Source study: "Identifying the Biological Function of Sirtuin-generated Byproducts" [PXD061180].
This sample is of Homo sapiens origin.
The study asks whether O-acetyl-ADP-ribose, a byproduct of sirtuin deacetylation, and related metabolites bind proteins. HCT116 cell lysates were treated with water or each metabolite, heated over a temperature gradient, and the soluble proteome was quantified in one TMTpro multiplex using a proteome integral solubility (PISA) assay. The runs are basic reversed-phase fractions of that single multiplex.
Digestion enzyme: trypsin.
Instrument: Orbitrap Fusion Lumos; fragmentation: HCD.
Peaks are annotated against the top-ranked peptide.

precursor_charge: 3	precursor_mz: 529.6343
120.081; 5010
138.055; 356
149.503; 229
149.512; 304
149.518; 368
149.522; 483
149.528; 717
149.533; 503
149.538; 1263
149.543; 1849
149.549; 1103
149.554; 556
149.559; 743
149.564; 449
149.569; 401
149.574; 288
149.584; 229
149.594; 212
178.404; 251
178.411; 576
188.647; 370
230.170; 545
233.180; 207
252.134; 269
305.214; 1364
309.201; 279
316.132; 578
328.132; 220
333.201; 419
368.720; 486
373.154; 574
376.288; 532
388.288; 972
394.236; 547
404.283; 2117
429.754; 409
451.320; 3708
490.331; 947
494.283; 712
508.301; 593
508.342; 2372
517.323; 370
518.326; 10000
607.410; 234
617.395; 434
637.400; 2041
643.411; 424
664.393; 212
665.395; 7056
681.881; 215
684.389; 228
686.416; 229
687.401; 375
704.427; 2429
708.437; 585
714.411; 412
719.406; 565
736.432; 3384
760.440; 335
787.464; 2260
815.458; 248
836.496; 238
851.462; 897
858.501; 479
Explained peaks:
y1 451.320
y2 508.342
y3 607.410
y4 704.427
y5 851.462
b1 404.283
b2 518.326
b3 665.395
b4 736.432
y4-H2O 686.416
y4-NH3 687.401
y5-CH4SO 787.464
y6-CH4SO 858.501
b4-NH3 719.406
a1 376.288
a2 490.331
a3 637.400
a4 708.437
prec-CH4SO^3 508.301
immonium F 120.081
tag ion 305.214
Call: (tmtpro)-VNFAM(ox)N(-nh3)VGK(tmtpro)
How sure: 0.90
Competing matches: -
Modifications: a TMTpro tag on the N-terminus, oxidation on M5, ammonia loss on N6 and a TMTpro tag on K9
Explained intensity: 70%
Bond coverage: 8 of 8
Organism: Homo sapiens
Stretches of unproven order: none